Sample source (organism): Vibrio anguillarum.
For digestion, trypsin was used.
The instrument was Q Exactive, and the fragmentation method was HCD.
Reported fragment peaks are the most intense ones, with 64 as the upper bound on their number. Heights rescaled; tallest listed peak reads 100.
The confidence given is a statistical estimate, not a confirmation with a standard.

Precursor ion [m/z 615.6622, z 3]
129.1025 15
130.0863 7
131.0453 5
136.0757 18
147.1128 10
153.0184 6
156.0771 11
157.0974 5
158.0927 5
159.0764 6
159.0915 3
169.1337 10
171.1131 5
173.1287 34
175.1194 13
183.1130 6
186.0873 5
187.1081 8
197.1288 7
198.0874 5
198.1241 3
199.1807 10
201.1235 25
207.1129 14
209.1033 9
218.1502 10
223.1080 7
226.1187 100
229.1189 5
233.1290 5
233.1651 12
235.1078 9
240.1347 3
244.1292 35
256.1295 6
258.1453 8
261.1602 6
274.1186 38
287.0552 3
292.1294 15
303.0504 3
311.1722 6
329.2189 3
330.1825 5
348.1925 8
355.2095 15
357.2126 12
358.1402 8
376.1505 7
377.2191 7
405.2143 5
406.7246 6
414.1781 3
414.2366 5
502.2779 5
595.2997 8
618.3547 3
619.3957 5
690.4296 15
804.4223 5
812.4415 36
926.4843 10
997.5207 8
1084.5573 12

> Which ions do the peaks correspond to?
y1-H2O = 129.1025; y1-NH3 = 130.0863; b1 = 131.0453; y1 = 147.1128; int AN-CO = 158.0927; int SA = 159.0764; int PV-CO = 169.1337; int IG = 171.1131; int AN = 186.0873; int PV = 197.1288; y2-NH3 = 201.1235; int SF-CO = 207.1129; int HA = 209.1033; y2 = 218.1502; b2-H2O = 226.1187; int FL-CO = 233.1651; int SF = 235.1078; int IGS-H2O = 240.1347; b2 = 244.1292; int IGS = 258.1453; int FL = 261.1602; int GSF-H2O = 274.1186; int GSF = 292.1294; int NPV = 311.1722; a3 = 329.2189; int SFL-H2O = 330.1825; int SFL = 348.1925; y3 = 355.2095; b3 = 357.2126; int IGSF = 405.2143; y7(2+) = 406.7246; b4 = 414.2366; y4 = 502.2779; int PVNFH = 595.2997; y7 = 812.4415; y8 = 926.4843; y9 = 997.5207; y10 = 1084.5573

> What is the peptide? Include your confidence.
{"[Carbamyl]-SLIGSFLSANPVNFHAK": "90%"}

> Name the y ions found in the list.
y1, y2, y3, y4, y7, y8, y9 and y10.